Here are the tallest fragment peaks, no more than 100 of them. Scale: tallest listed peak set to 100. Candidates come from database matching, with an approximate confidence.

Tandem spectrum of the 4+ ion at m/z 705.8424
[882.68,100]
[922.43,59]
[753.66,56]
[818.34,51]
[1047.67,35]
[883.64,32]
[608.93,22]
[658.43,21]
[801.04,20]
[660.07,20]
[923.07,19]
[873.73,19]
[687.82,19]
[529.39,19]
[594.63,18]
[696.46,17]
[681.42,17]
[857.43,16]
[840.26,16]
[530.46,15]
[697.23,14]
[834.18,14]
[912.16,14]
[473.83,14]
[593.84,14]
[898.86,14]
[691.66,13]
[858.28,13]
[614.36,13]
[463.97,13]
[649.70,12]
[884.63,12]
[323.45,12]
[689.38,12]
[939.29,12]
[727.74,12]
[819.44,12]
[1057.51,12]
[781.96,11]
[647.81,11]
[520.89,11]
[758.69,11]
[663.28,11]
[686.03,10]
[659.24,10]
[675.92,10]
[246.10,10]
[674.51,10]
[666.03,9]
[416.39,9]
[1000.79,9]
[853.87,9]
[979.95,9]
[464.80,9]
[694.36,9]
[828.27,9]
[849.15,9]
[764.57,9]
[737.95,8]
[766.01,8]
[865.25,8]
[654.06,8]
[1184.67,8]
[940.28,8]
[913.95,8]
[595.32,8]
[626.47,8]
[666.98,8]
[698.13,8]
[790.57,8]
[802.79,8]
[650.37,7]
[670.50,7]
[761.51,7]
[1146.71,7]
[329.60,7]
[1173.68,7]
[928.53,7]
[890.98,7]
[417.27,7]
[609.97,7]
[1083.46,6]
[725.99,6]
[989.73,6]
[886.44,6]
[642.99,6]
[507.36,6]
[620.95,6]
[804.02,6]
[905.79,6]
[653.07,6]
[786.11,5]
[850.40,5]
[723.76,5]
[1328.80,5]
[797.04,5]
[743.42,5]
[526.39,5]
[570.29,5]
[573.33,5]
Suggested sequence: KLM[+15.9949]HMADTIEEGTMPKEMSDIIQR
Confidence: medium, 65%
Not ruled out: KLMHM[+15.9949]ADTIEEGTMPKEMSDIIQR, very low, 35%
Observed mass: 2819.340 Da
Assignments for the first candidate: y3 416.39, b4 526.39, y4 529.39, b10(2+) 593.84, y10(2+) 608.93, b11(2+) 658.43, y11(2+) 674.51, y13(2+) 753.66, y20(3+) 766.01, y14(2+) 818.34, b22(3+) 840.26, y15(2+) 882.68, y16(2+) 939.29, b17(2+) 979.95, y17(2+) 989.73, b9 1057.51, b20(2+) 1146.71

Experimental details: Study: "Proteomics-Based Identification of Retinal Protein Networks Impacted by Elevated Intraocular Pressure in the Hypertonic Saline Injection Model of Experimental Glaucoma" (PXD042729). In terms of species, the sample is from Rattus norvegicus. Conditions of this sample: strain: Brown Norway; material: retina; health: ocular hypertension; treatment: hypertonic saline episcleral vein injection; time: 3 weeks after ocular hypertension. The digestion used trypsin. Mass spectrometer: LTQ Orbitrap Velos. Fragment tolerance: 0.5 m/z.